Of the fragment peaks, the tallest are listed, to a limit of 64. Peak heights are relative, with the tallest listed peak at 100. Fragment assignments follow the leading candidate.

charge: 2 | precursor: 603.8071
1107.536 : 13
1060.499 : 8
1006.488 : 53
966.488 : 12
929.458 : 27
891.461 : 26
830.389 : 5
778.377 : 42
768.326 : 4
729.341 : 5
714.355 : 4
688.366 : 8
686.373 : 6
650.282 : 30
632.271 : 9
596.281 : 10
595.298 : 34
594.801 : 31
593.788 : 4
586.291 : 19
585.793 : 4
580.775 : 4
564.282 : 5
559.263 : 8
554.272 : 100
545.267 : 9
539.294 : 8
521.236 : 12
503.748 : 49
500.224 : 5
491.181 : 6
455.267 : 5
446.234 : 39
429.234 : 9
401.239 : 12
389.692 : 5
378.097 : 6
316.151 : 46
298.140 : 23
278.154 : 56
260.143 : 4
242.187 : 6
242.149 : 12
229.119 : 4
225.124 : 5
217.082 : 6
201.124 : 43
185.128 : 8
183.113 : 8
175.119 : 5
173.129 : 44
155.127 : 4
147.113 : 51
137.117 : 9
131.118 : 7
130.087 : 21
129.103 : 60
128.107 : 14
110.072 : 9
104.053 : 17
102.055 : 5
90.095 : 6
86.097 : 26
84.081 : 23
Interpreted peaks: y9^2+ = 554.27; y1-H2O = 129.10; y2 = 278.15; y8 = 1006.49; y1 = 147.11; y8^2+ = 503.75; b3 = 316.15; a2 = 173.13; b2 = 201.12; y6 = 778.38; y7^2+ = 446.23; prec-NH3^2+ = 595.30; prec-H2O^2+ = 594.80; y5 = 650.28; b8 = 929.46; Imm-L/I = 86.10; y7 = 891.46; b3-H2O = 298.14; Imm-K-NH3 = 84.08; y1-NH3 = 130.09; Imm-M = 104.05; y9 = 1107.54; y4 = 521.24; a4 = 401.24; y9-H2O^2+ = 545.27; y5-H2O = 632.27; b4 = 429.23; b9 = 1060.50; b2-H2O = 183.11; b6 = 686.37; int. TD = 217.08; int. LK = 242.19; y6^2+ = 389.69; Imm-E = 102.06; y2-H2O = 260.14; int. DL = 229.12
Top hit: VTDLKENEMK (0.99)
Modifications: none; Calculated monoisotopic mass: 1205.5962 Da; Mass error: +2.9 ppm; Matched intensity: 83%; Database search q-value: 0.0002; Observed mass: 1205.600 Da; Order taken from the database: N7-E8

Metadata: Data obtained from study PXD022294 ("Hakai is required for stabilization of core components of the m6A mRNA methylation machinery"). The biological source of the sample is Drosophila melanogaster. Digest: trypsin. Spectra were recorded on Q Exactive Plus using HCD fragmentation.